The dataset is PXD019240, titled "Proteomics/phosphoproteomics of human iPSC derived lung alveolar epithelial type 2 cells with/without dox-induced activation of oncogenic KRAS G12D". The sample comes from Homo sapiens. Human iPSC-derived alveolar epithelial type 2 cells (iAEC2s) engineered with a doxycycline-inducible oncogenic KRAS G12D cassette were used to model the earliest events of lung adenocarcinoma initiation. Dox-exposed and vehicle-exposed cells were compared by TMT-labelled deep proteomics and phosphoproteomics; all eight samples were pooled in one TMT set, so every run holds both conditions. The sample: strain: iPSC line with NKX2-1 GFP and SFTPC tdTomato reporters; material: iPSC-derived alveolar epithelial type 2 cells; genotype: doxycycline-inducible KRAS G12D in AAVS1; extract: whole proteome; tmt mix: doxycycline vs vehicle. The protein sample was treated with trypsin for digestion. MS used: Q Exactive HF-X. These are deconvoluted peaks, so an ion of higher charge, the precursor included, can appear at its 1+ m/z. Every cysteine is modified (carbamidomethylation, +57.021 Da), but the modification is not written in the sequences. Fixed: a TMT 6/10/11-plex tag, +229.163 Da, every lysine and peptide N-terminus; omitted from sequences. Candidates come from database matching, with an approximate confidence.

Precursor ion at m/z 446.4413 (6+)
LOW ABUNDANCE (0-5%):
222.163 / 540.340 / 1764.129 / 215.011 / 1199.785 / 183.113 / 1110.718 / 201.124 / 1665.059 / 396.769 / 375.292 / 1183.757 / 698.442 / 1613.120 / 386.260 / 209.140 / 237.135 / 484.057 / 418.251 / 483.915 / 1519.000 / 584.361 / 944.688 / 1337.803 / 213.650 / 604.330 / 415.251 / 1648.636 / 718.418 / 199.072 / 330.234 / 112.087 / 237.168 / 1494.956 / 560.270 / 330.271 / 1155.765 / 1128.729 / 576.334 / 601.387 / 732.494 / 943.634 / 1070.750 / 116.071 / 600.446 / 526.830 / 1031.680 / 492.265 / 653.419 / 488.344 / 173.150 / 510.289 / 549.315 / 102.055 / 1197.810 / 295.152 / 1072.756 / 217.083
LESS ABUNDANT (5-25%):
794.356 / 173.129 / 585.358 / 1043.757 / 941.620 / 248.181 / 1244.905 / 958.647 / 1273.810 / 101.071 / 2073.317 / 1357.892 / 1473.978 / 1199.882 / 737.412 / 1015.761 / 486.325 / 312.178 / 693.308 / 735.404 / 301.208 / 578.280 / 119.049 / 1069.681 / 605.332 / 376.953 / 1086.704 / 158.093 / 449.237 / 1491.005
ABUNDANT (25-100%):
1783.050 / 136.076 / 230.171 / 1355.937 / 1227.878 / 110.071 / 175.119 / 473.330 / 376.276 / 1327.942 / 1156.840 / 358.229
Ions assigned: y1 +K 376.276, b1 +A 301.208, b2 +G 358.229, b3 +G 415.251, b5 +AV 585.358, b6 +L 698.442, y3-H2O 486.325, a2 330.234, Imm-Q 101.071, intact tag 230.171
Leading candidate: AGGAVLTKATVQSVLLDSAGK
Probability correct: 90%
Modified residues: only the fixed ones
Formula: C110[13C]12H212N27[15N]3O35
Share of listed intensity explained: 16%
Backbone bonds with an ion: 6 of 20
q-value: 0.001
Source protein: All-trans-retinol 13,14-reductase (RETSAT, Q6NUM9)
Organism: Homo sapiens
Measured neutral mass: 2672.604 Da